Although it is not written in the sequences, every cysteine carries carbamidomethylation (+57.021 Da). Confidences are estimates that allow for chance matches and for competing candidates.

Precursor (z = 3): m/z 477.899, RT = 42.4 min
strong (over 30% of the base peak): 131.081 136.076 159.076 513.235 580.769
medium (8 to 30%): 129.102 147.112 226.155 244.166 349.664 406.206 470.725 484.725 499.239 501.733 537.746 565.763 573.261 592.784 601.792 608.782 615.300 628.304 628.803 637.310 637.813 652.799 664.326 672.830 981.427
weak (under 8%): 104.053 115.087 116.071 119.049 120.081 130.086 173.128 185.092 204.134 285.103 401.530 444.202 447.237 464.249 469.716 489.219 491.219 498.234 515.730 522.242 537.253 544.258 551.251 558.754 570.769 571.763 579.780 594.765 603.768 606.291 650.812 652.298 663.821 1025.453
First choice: SAAPFTLIEGYPK + a calcium ion in place of two protons (+37.947 Da) (site open)
Match probability: 0.90
Other possibilities: n/a
Taxon: Salmo salar; Observed mass: 1430.675 Da
Peaks accounted for: {"120.081": "immonium F", "129.102": "y1-H2O", "130.086": "y1-NH3", "131.081": "a2", "136.076": "immonium Y", "147.112": "y1", "159.076": "b2", "226.155": "y2-H2O", "244.166": "y2", "401.530": "y10+++", "464.249": "y4", "470.725": "y8-H2O++", "544.258": "y9-H2O++", "592.784": "y10-H2O++", "601.792": "y10++", "628.304": "y11-H2O++", "628.803": "y11-NH3++", "637.310": "y11++", "637.813": "y11++ isotope", "663.821": "y12-H2O++", "664.326": "y12-H2O++ isotope", "672.830": "y12++", "1025.453": "b10"}

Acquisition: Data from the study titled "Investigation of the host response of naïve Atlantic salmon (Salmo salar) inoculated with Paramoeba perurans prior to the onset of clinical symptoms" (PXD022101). In terms of species, the sample is from Salmo salar. Recorded for this sample: material: blood serum. Digestion: trypsin. MS2 spectra: HCD, acquired on Q Exactive.